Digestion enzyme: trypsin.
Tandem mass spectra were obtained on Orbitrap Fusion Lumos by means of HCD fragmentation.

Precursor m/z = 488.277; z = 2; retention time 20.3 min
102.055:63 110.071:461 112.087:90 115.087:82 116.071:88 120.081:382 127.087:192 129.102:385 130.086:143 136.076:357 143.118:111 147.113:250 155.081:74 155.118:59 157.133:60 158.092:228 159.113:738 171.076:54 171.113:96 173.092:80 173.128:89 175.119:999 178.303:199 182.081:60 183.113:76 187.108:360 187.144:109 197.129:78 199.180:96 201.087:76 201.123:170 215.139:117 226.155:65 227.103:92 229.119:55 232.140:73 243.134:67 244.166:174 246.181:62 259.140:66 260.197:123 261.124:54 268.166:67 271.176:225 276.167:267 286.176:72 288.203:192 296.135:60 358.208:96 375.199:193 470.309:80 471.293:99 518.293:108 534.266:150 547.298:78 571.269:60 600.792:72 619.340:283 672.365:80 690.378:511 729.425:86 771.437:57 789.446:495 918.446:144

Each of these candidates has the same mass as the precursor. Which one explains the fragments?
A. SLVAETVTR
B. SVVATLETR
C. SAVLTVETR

B; SVVATLETR.

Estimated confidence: 99%
Annotated peaks: 175.119 = y1; 159.113 = a2; 690.378 = y6; 789.446 = y7; 187.108 = b2; 619.340 = y5; 276.167 = y2; 158.092 = y1-NH3; 215.139 = TL internal; 143.118 = VA-CO internal; 187.144 = TL-CO internal; 518.293 = y4; 171.113 = VA internal; 112.087 = R-NH3 immonium; 672.365 = y6-H2O; 173.092 = AT internal; 197.129 = TL-H2O internal; 155.081 = AT-H2O internal; 286.176 = b3; 243.134 = LE internal; 268.166 = b3-H2O; 259.140 = y2-NH3; 102.055 = E immonium; 771.437 = y7-H2O